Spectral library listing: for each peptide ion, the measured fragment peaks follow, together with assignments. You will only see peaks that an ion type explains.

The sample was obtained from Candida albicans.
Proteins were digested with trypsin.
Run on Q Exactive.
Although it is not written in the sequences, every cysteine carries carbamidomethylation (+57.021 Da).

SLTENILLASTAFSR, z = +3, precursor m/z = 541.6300
[
	120.081, 261 = imm(F)
	173.129, 596 = a2
	175.119, 280 = y1
	201.124, 161 = b2
	244.093, 240 = int. EN
	409.224, 396 = y3
	480.260, 453 = y4
	581.306, 228 = y5
	640.340, 293 = b6-H2O
	668.337, 1000 = y6
	739.379, 916 = y7
	852.465, 806 = y8
]
Match confidence: firm, 99%

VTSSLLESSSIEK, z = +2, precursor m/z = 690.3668
[
	129.103, 149 = y1-H2O
	147.113, 53 = y1
	173.128, 411 = a2
	183.113, 140 = b2-H2O
	201.123, 360 = b2
	243.134, 55 = int. LE
	258.109, 71 = int. TSS-H2O
	258.145, 99 = y2-H2O
	270.145, 294 = b3-H2O
	276.119, 36 = int. TSS
	276.155, 92 = y2
	288.156, 83 = b3
	357.177, 138 = b4-H2O
	470.260, 63 = b5-H2O
	563.302, 119 = y5
	650.335, 442 = y6
	761.367, 105 = y7-H2O
	779.378, 697 = y7
	892.462, 1000 = y8
	1005.546, 241 = y9
	1092.576, 245 = y10
	1179.607, 571 = y11
]
Match confidence: firm, 99%